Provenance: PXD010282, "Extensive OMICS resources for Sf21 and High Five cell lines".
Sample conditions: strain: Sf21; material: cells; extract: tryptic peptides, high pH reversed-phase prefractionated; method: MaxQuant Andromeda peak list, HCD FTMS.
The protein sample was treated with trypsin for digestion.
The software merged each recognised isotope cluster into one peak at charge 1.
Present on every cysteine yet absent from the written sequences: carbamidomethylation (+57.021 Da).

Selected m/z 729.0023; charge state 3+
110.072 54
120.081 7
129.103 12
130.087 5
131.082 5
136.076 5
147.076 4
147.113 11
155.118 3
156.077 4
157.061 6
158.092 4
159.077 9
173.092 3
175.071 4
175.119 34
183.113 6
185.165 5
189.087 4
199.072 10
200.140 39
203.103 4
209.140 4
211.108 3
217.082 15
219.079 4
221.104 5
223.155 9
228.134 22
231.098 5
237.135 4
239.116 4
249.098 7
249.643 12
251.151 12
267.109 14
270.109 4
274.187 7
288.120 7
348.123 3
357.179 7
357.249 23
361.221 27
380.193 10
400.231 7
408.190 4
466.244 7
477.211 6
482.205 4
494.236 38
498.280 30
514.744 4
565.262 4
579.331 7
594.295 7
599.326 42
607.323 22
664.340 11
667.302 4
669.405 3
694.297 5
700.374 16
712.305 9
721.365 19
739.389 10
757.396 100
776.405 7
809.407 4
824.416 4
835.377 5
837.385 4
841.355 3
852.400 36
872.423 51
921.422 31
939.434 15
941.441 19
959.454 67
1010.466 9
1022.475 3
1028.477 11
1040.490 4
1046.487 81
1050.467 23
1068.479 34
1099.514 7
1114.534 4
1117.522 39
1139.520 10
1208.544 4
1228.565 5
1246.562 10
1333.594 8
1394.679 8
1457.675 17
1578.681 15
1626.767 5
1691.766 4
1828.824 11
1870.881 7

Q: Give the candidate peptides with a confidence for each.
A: NLEHLGGMSEASSDGTTHSVR (99%)

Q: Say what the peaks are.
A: {"175.119": "y1", "274.187": "y2", "361.221": "y3", "498.280": "y4", "249.643": "y4(2+)", "599.326": "y5", "700.374": "y6", "757.396": "y7", "872.423": "y8", "959.454": "y9", "1046.487": "y10", "1117.522": "y11", "1246.562": "y12", "1333.594": "y13", "667.302": "y13(2+)", "1578.681": "y16", "1691.766": "y17", "1828.824": "y18", "228.134": "b2", "357.179": "b3", "494.236": "b4", "607.323": "b5", "664.340": "b6", "721.365": "b7", "852.400": "b8", "939.434": "b9", "1068.479": "b10", "1139.520": "b11", "158.092": "y1-17", "739.389": "y7-18", "941.441": "y9-18", "1028.477": "y10-18", "514.744": "y10-18(2+)", "1099.514": "y11-18", "1228.565": "y12-18", "837.385": "y17-18(2+)", "211.108": "b2-17", "477.211": "b4-17", "835.377": "b8-17", "921.422": "b9-18", "1050.467": "b10-18", "1208.544": "b12-18", "200.140": "a2", "466.244": "a4", "1040.490": "a10", "131.082": "int(AS-28)", "147.076": "int(SS-28)", "157.061": "int(SS-18)", "159.077": "int(AS)", "175.071": "int(SS)", "189.087": "int(SE-28)", "199.072": "int(SE-18)", "203.103": "int(TT)", "217.082": "int(SE)", "219.079": "int(MS)", "221.104": "int(TH-18)", "223.155": "int(HL-28)", "239.116": "int(TH)", "249.098": "int(EH-18)", "251.151": "int(HL)", "267.109": "int(EH)", "270.109": "int(SEA-18)", "288.120": "int(SEA)", "348.123": "int(MSE)", "380.193": "int(LEH)", "110.072": "imm(H)"}